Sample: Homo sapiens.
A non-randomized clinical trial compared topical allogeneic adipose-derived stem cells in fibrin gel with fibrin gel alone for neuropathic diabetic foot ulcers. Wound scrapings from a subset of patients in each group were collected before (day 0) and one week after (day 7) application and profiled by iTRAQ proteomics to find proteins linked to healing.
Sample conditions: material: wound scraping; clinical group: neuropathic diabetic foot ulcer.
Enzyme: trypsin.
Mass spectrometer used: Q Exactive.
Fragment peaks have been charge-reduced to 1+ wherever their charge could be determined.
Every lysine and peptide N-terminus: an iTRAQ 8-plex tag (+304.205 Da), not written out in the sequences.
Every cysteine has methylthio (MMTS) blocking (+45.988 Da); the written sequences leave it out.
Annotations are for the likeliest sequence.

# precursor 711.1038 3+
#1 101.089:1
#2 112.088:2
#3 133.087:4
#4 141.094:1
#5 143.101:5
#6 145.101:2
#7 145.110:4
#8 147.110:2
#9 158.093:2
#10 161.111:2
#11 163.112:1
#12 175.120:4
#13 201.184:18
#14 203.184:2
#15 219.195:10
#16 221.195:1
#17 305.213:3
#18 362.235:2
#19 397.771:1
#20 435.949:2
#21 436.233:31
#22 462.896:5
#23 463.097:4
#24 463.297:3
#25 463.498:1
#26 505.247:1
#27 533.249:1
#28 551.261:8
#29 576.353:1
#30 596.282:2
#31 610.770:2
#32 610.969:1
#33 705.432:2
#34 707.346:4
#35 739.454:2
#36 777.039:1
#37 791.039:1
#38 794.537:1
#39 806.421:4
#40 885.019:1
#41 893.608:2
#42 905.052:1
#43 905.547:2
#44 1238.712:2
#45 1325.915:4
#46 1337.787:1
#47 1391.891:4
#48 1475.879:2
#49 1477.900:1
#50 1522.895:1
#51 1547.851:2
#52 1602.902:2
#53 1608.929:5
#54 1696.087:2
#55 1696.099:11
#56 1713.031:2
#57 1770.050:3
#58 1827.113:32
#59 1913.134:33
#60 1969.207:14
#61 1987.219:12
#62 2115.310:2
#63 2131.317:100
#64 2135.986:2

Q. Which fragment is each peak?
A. 175.120 (y1), 436.233 (y4), 551.261 (y5), 707.346 (y7), 806.421 (y8), 1238.712 (y9), 1337.787 (y10), 362.235 (b1), 794.537 (b2), 397.771 (b2²⁺), 893.608 (b3), 1325.915 (b4), 791.039 (b7²⁺), 1696.087 (b8), 158.093 (y1-NH3), 705.432 (precursor-NH3³⁺), 2131.317 (precursor), 112.088 (imm R-NH3), 305.213 (whole tag)

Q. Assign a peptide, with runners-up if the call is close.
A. GKVKVGVN(deam)GFGR (firm, 99%)